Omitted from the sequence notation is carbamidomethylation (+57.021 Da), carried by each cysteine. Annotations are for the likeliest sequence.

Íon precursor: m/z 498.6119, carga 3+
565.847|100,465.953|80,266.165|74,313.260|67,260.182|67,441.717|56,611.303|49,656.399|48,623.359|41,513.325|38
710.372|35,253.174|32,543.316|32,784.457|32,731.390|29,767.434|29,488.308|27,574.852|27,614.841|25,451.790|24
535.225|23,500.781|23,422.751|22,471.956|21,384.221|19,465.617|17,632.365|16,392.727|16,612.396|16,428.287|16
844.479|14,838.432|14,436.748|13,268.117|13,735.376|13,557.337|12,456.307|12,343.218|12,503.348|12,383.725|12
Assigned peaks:
b2	260.18
y2	313.26
b3-H3PO4	343.22
y6-H2O++	383.73
y6-NH3++	384.22
y3	428.29
b4-H3PO4	456.31
precursor-H3PO4+++	465.95
b5-H3PO4	513.33
y4	543.32
b5	611.30
b6-H3PO4	612.40
y5	656.40
b6	710.37
y6-NH3	767.43
y6	784.46
b7	838.43
Candidate: R[Label:13C(6)]PT[Phospho]LGVQLDDK[Label:2H(4)]R[Label:13C(6)] (0.99)
Mods: a heavy SILAC label on R1, phosphorylation on T3, a SILAC label on K11 and a heavy SILAC label on R12 | Chemical formula: C47[13C]12H101[2H]4N20O22P | Calculated monoisotopic mass: 1492.8104 Da | Observed mass: 1492.814 Da | Order not fixed by the main ion series: R1-P2, T3-G5, K11-R12

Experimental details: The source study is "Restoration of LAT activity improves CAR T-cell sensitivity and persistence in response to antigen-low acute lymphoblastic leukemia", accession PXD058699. Taxonomy: Homo sapiens. Experimental condition: strain: Jurkat (CD22BBz CAR clone) co-incubated with NALM6; material: cells; time: 15 min co-incubation; extract: phosphopeptides (TiO2 and Fe-NTA enrichment); fraction: high pH fraction 11. enzyme=trypsin. Spectra from Q Exactive HF-X, fragmentation method HCD.